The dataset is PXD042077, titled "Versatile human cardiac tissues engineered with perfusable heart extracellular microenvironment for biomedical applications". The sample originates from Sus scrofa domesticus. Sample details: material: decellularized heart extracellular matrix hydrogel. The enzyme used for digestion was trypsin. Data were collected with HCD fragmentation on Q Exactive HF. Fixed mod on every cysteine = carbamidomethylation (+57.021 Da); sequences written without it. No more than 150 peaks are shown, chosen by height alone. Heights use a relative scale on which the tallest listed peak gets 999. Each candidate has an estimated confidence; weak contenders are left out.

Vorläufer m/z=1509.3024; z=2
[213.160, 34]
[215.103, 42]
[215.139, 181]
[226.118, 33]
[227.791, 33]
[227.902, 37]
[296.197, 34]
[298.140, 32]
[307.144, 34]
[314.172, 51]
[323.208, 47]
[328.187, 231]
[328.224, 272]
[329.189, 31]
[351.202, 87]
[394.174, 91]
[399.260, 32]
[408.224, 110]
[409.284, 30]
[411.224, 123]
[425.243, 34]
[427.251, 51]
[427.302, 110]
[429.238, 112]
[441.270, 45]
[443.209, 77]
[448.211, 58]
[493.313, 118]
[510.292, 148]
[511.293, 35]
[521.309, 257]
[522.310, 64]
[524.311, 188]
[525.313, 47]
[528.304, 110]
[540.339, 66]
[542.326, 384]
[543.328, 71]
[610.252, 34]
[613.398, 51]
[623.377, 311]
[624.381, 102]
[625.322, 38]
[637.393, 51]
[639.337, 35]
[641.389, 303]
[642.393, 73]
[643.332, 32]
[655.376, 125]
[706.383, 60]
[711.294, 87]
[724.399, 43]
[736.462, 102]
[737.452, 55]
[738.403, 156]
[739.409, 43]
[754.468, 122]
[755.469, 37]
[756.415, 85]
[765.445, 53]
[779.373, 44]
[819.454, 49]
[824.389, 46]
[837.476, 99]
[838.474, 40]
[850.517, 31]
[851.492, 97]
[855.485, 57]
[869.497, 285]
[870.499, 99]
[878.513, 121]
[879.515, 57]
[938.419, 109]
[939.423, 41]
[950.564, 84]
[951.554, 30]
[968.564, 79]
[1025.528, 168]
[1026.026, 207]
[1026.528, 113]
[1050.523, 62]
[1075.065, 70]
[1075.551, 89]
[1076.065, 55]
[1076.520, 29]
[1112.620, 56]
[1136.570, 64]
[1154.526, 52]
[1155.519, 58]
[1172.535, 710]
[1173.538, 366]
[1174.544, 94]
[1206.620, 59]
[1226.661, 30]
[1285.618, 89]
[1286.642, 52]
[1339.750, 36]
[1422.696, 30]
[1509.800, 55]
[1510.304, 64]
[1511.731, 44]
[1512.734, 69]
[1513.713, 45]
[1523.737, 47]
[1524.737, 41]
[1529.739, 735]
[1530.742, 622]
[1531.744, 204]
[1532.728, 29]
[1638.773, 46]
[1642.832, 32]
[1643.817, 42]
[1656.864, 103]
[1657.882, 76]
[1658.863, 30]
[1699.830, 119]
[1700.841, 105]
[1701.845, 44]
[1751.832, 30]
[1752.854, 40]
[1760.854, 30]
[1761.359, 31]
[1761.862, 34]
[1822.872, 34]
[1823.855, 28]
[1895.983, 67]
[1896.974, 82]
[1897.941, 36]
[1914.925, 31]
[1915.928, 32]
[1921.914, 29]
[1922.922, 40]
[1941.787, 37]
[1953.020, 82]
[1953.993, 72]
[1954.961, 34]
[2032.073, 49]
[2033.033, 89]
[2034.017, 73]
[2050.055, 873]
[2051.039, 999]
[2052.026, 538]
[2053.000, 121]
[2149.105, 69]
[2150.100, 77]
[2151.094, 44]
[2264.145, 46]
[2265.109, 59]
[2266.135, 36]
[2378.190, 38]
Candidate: TIIVDVLDVPGPVGIPFLPHNLTTDSCK
Est. probability: 99%
Monoisotopic mass: 3016.5943 Da; Error: -1.4 ppm; Matched intensity: 61%; Bonds covered: 20 of 27; Precursor neutral mass: 3016.590 Da; Stretches of unproven order: T1-I2, V4-D5, P12-V13, P16-F17, P19-H20, T24-D25, C27-K28
Annotation:
m/z 2050.055: y19
m/z 1529.739: y13
m/z 1172.535: y10
m/z 1530.742: y13 iso1
m/z 542.326: b5
m/z 1173.538: y10 iso1
m/z 623.377: b6-H2O
m/z 641.389: b6
m/z 869.497: b8
m/z 328.224: b3
m/z 521.309: int(PGPVGI)
m/z 328.187: int(IVD)
m/z 1026.026: y19++ iso1
m/z 1531.744: y13 iso2
m/z 524.311: b5-H2O
m/z 215.139: b2
m/z 1025.528: y19++
m/z 754.468: b7
m/z 1699.830: y15
m/z 1026.528: y19++ iso2
m/z 408.224: int(PGPVG)
m/z 938.419: y8
m/z 1700.841: y15 iso1
m/z 624.381: b6-H2O iso1
m/z 736.462: b7-H2O
m/z 870.499: b8 iso1
m/z 851.492: b8-H2O
m/z 1174.544: y10 iso2
m/z 394.174: y3
m/z 1285.618: y11
m/z 2033.033: y19-NH3
m/z 711.294: y6
m/z 351.202: int(VPGP)
m/z 950.564: b9-H2O
m/z 1953.020: y18
m/z 1896.974: y17 iso1
m/z 968.564: b9
m/z 2150.100: y20 iso1
m/z 642.393: b6 iso1
m/z 543.328: b5 iso1
m/z 1075.065: y20++
m/z 2149.105: y20
m/z 1512.734: y13-NH3
m/z 1895.983: y17
m/z 522.310: int(PGPVGI) iso1
m/z 1155.519: y10-NH3
m/z 1154.526: y10-H2O
m/z 314.172: int(VDV)
m/z 613.398: a6
m/z 2032.073: y19-H2O
m/z 525.313: b5-H2O iso1
m/z 2264.145: y21
m/z 824.389: y7
m/z 441.270: int(IIVD)
m/z 1511.731: y13-H2O
m/z 2151.094: y20 iso2
m/z 1701.845: y15 iso2
m/z 215.103: int(VD)
m/z 939.423: y8 iso1
m/z 755.469: b7 iso1
m/z 213.160: int(IV)
m/z 610.252: y5
m/z 307.144: y2
m/z 425.243: int(LDVP)
m/z 1642.832: y14
m/z 329.189: int(IVD) iso1
m/z 409.284: b4-H2O